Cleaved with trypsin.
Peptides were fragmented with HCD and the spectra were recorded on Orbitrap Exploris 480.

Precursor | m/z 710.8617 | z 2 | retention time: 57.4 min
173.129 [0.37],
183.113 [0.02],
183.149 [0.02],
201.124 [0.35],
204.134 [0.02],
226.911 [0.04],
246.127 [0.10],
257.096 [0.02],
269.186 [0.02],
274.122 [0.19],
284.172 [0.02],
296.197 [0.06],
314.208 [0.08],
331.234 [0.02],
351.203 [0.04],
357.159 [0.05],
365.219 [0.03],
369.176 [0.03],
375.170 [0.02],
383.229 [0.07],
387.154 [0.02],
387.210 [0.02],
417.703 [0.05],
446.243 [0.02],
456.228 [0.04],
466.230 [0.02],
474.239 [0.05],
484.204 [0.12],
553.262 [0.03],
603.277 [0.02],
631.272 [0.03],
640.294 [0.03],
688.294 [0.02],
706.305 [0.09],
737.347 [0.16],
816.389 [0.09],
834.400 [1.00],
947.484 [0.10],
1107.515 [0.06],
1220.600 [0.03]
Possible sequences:
#1 TVIC(cam)LPPSSDFGK [firm]
Formula: C63H101N15O20S
Stretches of unproven order: T1-V2, G12-K13
Peak annotations: 173.129 = a2 | 183.113 = b2-H2O | 201.124 = b2 | 204.134 = y2 | 246.127 = IC(cam)-CO internal | 274.122 = IC(cam) internal | 296.197 = b3-H2O | 314.208 = b3 | 351.203 = y3 | 369.176 = y7 2+ | 387.154 = PSSD internal | 417.703 = y8 2+ | 446.243 = a4 | 456.228 = b4-H2O | 466.230 = y4 | 474.239 = b4 | 484.204 = PPSSD internal | 553.262 = y5 | 631.272 = PPSSDF internal | 640.294 = y6 | 737.347 = y7 | 816.389 = y8-H2O | 834.400 = y8 | 947.484 = y9 | 1107.515 = y10 | 1220.600 = y11